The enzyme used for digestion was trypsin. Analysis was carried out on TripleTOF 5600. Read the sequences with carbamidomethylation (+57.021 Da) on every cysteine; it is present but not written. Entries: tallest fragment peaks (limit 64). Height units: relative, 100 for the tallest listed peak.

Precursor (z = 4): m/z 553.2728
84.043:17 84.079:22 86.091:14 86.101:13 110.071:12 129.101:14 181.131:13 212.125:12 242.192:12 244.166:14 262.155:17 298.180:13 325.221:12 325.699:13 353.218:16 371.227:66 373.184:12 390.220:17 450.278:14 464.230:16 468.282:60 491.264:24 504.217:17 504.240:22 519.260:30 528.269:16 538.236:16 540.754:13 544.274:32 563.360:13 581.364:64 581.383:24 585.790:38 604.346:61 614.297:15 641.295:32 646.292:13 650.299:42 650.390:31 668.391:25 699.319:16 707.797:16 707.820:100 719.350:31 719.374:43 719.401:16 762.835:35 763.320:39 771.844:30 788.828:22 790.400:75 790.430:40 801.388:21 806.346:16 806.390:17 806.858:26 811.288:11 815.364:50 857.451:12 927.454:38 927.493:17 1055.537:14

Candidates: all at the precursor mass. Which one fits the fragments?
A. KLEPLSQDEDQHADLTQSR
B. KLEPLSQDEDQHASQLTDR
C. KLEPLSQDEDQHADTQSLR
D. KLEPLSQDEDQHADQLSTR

Pick A, KLEPLSQDEDQHADLTQSR. Matching b and y ions: 18 for A, 15 for B, 16 for C and 16 for D.

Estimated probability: 99%
Annotation:
imm(E-H2O) 84.043
imm(H) 110.071
y2 262.155
int. PLS 298.180
b6-H2O²⁺ 325.699
b3-H2O 353.218
b3 371.227
y3-NH3 373.184
b7-NH3²⁺ 390.220
b4-H2O 450.278
y8²⁺ 464.230
b4 468.282
y4 491.264
y9-H2O²⁺ 519.260
y9²⁺ 528.269
b5-H2O 563.360
b5 581.364
y10²⁺ 585.790
y5 604.346
y11-H2O²⁺ 641.295
y11²⁺ 650.299
b6-H2O 650.390
b6 668.391
y12²⁺ 707.820
y6 719.374
y13-H2O²⁺ 762.835
y13-NH3²⁺ 763.320
y13²⁺ 771.844
y7 790.400
y14-H2O²⁺ 806.346
y14-NH3²⁺ 806.858
y14²⁺ 815.364
y8 927.454
y9 1055.537